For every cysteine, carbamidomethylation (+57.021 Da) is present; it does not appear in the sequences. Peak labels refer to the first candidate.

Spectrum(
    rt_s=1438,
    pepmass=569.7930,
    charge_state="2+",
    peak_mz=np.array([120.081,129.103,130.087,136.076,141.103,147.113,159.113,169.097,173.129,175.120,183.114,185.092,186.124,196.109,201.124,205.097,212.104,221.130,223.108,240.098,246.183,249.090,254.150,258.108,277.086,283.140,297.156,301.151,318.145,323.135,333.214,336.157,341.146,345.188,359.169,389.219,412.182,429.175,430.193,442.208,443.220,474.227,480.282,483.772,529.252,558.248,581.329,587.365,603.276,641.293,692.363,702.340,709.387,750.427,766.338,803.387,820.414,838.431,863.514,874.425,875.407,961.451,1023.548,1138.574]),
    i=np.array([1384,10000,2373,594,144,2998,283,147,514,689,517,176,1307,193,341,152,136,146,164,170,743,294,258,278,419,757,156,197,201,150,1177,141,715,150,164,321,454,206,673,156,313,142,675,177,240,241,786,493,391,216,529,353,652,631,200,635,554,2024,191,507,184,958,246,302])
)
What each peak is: 129.10 y1-H2O, 147.11 y1, 130.09 y1-NH3, 838.43 y7, 120.08 immonium F, 186.12 GK internal, 333.21 y3, 581.33 y5, 283.14 b3-H2O, 246.18 y2, 480.28 y4, 430.19 b4, 709.39 y6, 820.41 y7-H2O, 692.36 y6-NH3, 412.18 b4-H2O, 1138.57 p, 258.11 EQ internal, 1023.55 y9, 558.25 b5, 641.29 b6-H2O, 318.15 TFS-H2O internal, 301.15 b3, 483.77 y8^2, 240.10 EQ-H2O internal, 336.16 TFS internal
Peptide: DGKEQTFSVK
Assignment confidence: high, 99%
Molecular formula: C49H79N13O18
Calculated mass: 1137.5666 Da
Error: +4.3 ppm
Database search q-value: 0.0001
Protein match: Peptidase Do (HMPREF9195_00535, A0AA87NSB3)
Residues: 385-394
Measured neutral mass: 1137.571 Da
Stretches of unproven order: none

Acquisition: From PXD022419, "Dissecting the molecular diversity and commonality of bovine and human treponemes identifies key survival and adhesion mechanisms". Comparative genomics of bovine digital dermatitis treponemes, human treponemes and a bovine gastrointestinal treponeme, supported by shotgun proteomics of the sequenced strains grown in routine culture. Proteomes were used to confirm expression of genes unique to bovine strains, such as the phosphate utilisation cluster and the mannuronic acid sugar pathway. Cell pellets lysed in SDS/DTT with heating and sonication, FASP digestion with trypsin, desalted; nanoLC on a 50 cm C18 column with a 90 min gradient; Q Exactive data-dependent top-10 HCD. Sample details: organism: Treponema sp. T19; material: cell pellet. Peptides were produced with trypsin as the protease. Instrument = Q Exactive.